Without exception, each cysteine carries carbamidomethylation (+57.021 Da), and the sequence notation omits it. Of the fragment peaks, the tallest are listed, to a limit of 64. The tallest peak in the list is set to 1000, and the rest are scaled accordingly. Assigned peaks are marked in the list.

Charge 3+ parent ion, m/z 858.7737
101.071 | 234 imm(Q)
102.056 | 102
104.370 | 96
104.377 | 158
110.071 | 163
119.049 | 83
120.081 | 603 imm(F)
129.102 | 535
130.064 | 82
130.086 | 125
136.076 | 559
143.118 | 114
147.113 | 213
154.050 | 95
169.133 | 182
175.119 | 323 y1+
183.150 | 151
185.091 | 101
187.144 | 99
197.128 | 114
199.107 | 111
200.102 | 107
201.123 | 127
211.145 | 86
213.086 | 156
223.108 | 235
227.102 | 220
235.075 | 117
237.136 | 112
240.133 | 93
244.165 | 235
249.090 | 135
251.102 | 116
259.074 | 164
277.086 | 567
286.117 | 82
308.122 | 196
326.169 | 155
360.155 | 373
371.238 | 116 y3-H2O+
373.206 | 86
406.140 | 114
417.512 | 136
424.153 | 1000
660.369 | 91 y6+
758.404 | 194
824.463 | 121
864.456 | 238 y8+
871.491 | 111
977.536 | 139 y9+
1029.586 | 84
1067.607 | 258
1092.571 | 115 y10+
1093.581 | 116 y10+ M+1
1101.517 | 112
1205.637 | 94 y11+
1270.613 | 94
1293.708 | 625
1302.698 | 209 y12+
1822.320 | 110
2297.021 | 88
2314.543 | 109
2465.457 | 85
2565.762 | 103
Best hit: KLM(ox)VNKDDPSQPLDIGFVGDITR (90%)
Modified residues: oxidation on M3
Formula: C112H184N30O37S
Share of listed intensity explained: 19%
Bonds covered: 7 of 22
Source protein: Acetylglutamate kinase (argB, Q7WEW1)
Location: 144-166
Species: Bordetella bronchiseptica
Precursor neutral mass: 2573.299 Da
Order taken from the database: K1-Q11, G16-F17, V18-T22
Likely interfering peptide: M(ox)EFPEPVISQAVEPK [z=2] - y1+ 147.113, y2+ 244.165, b2+ 277.086, y3+ 373.206, b3+ 424.153, y7+ 758.404, y8+ 871.491, y10+ 1067.607, y12+ 1293.708

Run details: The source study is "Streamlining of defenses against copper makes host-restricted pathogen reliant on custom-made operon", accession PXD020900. Sample organism: Bordetella bronchiseptica. Experimental condition: material: cells; medium: Stainer-Scholte medium. Protease for the digest: trypsin. Which instrument? Q Exactive.